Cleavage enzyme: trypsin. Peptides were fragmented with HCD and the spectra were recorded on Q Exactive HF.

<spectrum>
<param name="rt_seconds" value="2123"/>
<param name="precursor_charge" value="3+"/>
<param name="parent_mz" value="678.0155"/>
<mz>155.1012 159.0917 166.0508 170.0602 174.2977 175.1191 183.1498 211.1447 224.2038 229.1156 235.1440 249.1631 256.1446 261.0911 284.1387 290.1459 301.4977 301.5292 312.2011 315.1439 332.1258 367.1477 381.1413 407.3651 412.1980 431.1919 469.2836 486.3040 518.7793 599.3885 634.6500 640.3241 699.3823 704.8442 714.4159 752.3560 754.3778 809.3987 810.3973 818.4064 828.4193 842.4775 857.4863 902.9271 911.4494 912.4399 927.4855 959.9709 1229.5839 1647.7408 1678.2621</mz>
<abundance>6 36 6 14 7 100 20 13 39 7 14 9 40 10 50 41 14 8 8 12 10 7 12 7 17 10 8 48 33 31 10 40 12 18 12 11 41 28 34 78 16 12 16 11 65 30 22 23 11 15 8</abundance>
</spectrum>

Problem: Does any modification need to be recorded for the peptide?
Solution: Negative.

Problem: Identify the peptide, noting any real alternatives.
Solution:
- IPWQVEQDRKGYIEDR: 0.99

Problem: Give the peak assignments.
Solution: 159.0917 imm W | 175.1191 y1 | 183.1498 a2 | 211.1447 b2 | 256.1446 int. PW-CO | 284.1387 int. PW | 290.1459 y2 | 315.1439 int. WQ | 412.1980 int. PWQ | 518.7793 y8++ | 640.3241 y10++ | 704.8442 y11++ | 752.3560 y6 | 754.3778 y12++ | 809.3987 y13-H2O++ | 818.4064 y13++ | 902.9271 y14-NH3++ | 911.4494 y14++ | 959.9709 y15++

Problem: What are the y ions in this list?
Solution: y1, y2, y6, y8, y10, y11, y12, y13, y14 and y15.

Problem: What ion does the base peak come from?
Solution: m/z 175.1191 is due to y1, that is, the last residue (R), charge 1+.

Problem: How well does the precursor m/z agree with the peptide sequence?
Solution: Compared with the calculated m/z (678.0131), the error amounts to +3.6 ppm.